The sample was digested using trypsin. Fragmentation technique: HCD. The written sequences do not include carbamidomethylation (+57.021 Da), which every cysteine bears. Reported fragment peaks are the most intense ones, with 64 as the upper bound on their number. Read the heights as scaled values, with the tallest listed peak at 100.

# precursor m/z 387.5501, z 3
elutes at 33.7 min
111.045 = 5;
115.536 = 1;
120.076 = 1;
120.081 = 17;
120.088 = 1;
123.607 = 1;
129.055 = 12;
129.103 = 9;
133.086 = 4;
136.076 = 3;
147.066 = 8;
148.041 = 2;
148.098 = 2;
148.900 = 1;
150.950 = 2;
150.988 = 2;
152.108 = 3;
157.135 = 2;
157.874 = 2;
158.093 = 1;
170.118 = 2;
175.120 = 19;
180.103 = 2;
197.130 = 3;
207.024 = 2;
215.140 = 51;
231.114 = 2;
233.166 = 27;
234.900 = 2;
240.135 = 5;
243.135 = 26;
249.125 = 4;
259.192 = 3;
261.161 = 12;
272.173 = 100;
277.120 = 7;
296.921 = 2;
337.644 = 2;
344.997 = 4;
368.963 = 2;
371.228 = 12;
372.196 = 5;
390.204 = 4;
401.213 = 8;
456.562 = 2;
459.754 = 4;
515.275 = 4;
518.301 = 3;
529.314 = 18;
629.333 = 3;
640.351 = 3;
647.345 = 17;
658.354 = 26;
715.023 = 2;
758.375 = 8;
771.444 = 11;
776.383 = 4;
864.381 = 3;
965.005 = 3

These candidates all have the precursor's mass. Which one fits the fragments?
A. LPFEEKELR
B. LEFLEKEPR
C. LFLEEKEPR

B = LEFLEKEPR.

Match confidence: near certain, 99%
Matched peaks:
y2	272.173
a2	215.140
FL-CO internal	233.166
y5	658.354
b2	243.135
y1	175.120
y4	529.314
Imm-F	120.081
LEK internal	371.228
FL internal	261.161
y6	771.444
y3	401.213
EF internal	277.120
b3-H2O	372.196
y7++	459.754
EF-CO internal	249.125
b3	390.204
y8-H2O++	515.275
FLEK internal	518.301
y1-NH3	158.093